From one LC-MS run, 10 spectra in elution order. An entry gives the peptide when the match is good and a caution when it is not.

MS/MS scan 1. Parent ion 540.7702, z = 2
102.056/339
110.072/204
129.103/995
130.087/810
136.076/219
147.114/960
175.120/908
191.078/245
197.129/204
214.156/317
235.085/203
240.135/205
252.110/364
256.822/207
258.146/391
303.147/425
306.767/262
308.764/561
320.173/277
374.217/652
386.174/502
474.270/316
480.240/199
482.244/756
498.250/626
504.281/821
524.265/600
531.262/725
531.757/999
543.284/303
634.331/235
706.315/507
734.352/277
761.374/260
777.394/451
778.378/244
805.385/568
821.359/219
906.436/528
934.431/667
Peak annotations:
129.10  y1-H2O
147.11  y1
130.09  y1-NH3
934.43  b8
805.39  b7
906.44  a8
777.39  a7
303.15  b2-NH3
258.15  y2-H2O
102.06  immonium E
320.17  b2
734.35  b6
761.37  y7
136.08  immonium Y
Leading candidate: YRPETSAEK
Confidence: high

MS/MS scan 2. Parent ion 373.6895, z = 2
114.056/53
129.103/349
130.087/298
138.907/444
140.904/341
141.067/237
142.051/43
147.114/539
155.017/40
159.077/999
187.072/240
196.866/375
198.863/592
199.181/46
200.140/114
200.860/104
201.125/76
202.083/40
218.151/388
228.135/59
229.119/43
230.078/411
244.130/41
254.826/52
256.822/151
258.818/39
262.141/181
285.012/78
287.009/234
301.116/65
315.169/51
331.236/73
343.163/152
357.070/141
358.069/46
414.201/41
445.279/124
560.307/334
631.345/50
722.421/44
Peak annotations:
159.08  a2
147.11  y1
230.08  int DN
218.15  y2
129.10  y1-H2O
560.31  y5
130.09  y1-NH3
187.07  b2
343.16  int DNI
445.28  y4
200.14  y2-H2O
201.13  y2-NH3
331.24  y3
301.12  int ADN
228.14  int NI
631.35  y6
414.20  int ADNI
202.08  int DN-CO
Leading candidate: DADNIAK
Confidence: high

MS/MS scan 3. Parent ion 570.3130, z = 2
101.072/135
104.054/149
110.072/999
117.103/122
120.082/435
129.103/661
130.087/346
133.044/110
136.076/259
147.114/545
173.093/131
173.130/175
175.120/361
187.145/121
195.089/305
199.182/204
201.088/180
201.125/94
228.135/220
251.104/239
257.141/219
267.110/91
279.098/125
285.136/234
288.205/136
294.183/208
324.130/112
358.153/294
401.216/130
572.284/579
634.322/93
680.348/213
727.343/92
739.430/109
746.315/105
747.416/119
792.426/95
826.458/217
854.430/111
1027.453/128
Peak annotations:
110.07  immonium H
175.12  y1
826.46  y7
201.09  b2
288.21  y2
173.09  a2
739.43  y6
Leading candidate: EALSSHNLLR
Confidence: high

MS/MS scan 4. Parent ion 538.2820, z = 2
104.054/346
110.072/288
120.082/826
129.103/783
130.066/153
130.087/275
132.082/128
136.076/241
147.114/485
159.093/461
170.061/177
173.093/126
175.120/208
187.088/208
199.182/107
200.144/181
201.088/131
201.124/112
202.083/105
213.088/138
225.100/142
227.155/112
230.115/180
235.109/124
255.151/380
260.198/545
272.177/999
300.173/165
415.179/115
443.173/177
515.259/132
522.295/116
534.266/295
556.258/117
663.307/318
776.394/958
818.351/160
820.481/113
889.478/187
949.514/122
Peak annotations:
272.18  a2
776.39  y7
159.09  immonium W
663.31  y6
534.27  y5
175.12  y1
889.48  y8
300.17  b2
Leading candidate: WILEASNSR
Confidence: high
Probably mixed in: MSSHIFDLK [z=2] - y1 147.11, y2 260.20, b4 443.17, y4 522.30, b5 556.26, b7 818.35

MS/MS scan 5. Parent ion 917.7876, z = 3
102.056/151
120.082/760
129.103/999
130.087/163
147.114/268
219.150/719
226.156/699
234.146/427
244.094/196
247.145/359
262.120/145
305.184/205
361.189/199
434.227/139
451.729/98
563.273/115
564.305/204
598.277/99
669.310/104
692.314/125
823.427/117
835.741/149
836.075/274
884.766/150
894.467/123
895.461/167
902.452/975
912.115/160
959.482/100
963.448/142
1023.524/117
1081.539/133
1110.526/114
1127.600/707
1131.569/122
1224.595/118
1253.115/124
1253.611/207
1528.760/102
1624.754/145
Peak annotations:
129.10  y1-H2O
902.45  y8
120.08  immonium F
219.15  a2
1127.60  y10
226.16  int PK
234.15  y2
247.15  b2
836.08  y22^3 M+1
147.11  y1
1253.61  y22^2 M+1
305.18  y3
564.31  y10^2
361.19  b3
244.09  int NE
130.09  y1-NH3
912.12  prec-NH3^3
102.06  immonium E
884.77  y23^3
835.74  y22^3
1624.75  b14
262.12  int FN
963.45  b8
434.23  y4
692.31  y6
1253.12  y22^2
1131.57  y20^2
1023.52  y18^2
563.27  y5
1110.53  b9
669.31  int PIEEEA
1528.76  y14
959.48  y17^2
598.28  int PIEEE
451.73  y8^2
Leading candidate: VFNETDKEFLSNAEPKPIEEEASK
Confidence: high

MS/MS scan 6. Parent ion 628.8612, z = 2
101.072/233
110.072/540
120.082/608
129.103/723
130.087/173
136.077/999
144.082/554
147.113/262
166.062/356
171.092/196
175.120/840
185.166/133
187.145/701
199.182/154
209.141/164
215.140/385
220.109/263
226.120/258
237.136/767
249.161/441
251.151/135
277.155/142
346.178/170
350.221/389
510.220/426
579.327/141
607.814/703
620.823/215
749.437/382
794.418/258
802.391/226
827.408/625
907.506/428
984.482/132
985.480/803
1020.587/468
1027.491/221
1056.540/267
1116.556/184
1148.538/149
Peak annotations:
175.12  y1
237.14  b2
120.08  immonium F
110.07  immonium H
1020.59  y9
907.51  y8
350.22  b3
794.42  y7
209.14  a2
579.33  y10^2
Leading candidate: VHLLGTFNLSR
Confidence: high

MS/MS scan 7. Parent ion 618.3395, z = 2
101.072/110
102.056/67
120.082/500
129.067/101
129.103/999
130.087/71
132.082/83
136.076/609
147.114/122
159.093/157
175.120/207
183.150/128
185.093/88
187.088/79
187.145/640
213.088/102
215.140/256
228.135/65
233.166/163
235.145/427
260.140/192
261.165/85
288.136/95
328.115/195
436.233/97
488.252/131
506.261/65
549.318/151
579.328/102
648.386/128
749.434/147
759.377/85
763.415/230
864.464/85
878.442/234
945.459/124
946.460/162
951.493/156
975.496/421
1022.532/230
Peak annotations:
129.10  y1-H2O
120.08  immonium F
975.50  b9
233.17  a2
488.25  y9^2
147.11  y1
261.17  b2
130.09  y1-NH3
102.06  immonium E
506.26  y5
Leading candidate: FLINEITGSNK
Confidence: fairly high
Probably mixed in: TLASDGIAGLYR [z=2] - y1 175.12, b2 215.14, y5 579.33, y7 749.43, y8 864.46, y9 951.49, y10 1022.53

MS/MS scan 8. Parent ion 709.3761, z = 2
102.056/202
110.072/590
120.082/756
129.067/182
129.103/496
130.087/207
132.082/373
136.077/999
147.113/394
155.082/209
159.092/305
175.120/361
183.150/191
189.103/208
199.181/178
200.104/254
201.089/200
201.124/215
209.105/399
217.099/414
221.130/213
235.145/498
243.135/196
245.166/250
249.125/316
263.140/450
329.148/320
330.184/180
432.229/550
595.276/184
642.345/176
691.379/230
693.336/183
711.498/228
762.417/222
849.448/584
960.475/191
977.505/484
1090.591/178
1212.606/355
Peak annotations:
136.08  immonium Y
235.15  a2
129.10  y1-H2O
977.51  b8-NH3
263.14  b2
147.11  y1
130.09  y1-NH3
Leading candidate: VYLLDNYLNYK
Confidence: low
Probably mixed in: AGAELQSATSAAVSR [z=2] - b2 129.07, y1 175.12, b3 200.10, b4 329.15, y9 849.45, y11 1090.59

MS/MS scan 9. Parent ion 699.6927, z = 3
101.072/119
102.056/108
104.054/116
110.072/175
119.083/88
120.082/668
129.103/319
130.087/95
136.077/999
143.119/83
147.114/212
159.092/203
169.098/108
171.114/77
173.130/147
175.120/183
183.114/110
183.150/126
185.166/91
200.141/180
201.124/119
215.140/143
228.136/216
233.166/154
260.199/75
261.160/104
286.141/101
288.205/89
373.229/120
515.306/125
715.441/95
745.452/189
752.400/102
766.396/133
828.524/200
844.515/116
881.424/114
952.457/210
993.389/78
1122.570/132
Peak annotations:
136.08  immonium Y
129.10  y1-H2O
147.11  y1
828.52  y7
102.06  immonium E
715.44  y6
130.09  y1-NH3
993.39  b8
260.20  y2
Leading candidate: NEKNDDYNYILNVLELK
Confidence: fairly high

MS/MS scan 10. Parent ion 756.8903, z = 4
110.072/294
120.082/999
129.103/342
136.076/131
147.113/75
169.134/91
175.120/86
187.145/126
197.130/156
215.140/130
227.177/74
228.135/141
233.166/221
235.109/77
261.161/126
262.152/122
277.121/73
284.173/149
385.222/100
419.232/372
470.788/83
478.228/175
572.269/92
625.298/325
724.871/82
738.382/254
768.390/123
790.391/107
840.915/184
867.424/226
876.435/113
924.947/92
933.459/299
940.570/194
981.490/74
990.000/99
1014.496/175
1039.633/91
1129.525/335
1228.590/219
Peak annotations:
120.08  immonium F
129.10  y1-H2O
933.46  y16^2
110.07  immonium H
233.17  int LF-CO
840.92  y14^2
1014.50  y9-H2O
197.13  b2-H2O
284.17  y2
228.14  int IN
136.08  immonium Y
215.14  b2
187.15  a2
261.16  int LF
768.39  b7-H2O
876.44  y15^2
790.39  y13^2
385.22  y3
990.00  y17^2
924.95  y16-NH3^2
572.27  b5
724.87  y12^2
147.11  y1
981.49  y17-NH3^2
Leading candidate: ITNDQLTLFINATMYRPFGTNVETHK
Confidence: fairly high

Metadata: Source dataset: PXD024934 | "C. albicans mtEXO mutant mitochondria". Origin (species): Candida albicans. Isolated mitochondria; filter-aided sample preparation with trypsin digestion on 30 kDa spin filters; LC-MS/MS on an LTQ Orbitrap Elite. Sample details: material: isolated mitochondria; extract: FASP trypsin digest. Peptides were generated by digestion with trypsin. Fragmentation was carried out by HCD, with LTQ Orbitrap Elite as the instrument.